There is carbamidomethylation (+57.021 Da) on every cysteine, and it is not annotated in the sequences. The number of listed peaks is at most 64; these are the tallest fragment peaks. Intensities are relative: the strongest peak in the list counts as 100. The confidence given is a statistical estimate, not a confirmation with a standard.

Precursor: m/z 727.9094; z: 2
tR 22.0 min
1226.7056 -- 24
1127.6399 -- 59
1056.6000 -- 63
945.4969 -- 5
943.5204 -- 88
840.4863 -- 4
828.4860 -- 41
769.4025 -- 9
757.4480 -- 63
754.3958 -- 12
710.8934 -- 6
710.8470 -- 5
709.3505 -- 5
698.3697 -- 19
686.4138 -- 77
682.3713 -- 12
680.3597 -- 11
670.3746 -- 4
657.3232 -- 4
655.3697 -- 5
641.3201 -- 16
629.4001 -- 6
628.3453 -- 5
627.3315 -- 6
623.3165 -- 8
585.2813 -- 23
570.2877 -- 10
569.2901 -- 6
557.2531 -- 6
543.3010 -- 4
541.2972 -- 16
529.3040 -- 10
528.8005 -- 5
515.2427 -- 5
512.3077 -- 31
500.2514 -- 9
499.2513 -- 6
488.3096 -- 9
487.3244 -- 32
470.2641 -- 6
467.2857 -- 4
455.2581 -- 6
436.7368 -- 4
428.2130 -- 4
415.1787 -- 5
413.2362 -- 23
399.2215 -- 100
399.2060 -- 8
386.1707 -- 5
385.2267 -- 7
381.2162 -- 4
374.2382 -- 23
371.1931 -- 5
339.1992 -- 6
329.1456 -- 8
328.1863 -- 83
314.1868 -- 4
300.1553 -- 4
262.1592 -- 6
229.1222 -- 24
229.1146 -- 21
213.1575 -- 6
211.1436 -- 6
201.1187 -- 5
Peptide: DIVAIDAAGAALLNK (high)
Precursor error: -6.7 ppm
Backbone bonds with an ion: 10 of 14
Protein match: DUF362 domain-containing protein (Amuc_0961, B2UQQ8)
Residues: 237-251
Species: Akkermansia muciniphila
Residues the ladder does not order: D1-I2, L13-K15
Peak annotations: 213.1575: int IV, 229.1146: b2, 300.1553: int AID, 328.1863: b3, 371.1931: int AIDA, 374.2382: y3, 381.2162: b4-H2O, 399.2215: b4, 487.3244: y4, 512.3077: b5, 528.8005: y11(2+), 627.3315: b6, 629.4001: y6, 670.3746: a7, 680.3597: b7-H2O, 686.4138: y7, 698.3697: b7, 757.4480: y8, 769.4025: b8, 828.4860: y9, 943.5204: y10, 1056.6000: y11, 1127.6399: y12, 1226.7056: y13

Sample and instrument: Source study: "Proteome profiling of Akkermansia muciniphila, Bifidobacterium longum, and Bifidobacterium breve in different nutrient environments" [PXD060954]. The specimen is from Akkermansia muciniphila ATCC BAA-835. Cell pellets lysed in 8 M urea, reduced, FASP alkylation and trypsin digestion, C18 ZipTip desalting; nanoElute C18 (25 cm Aurora) separation on a timsTOF Pro in positive DDA-PASEF mode; spectral counting (NSAF) quantification. Conditions of this sample: strain: ATCC BAA-835; treatment: monoculture; medium: BHI base medium; material: cell pellet; time: 24 h. The digestion used trypsin. Instrument used: timsTOF Pro.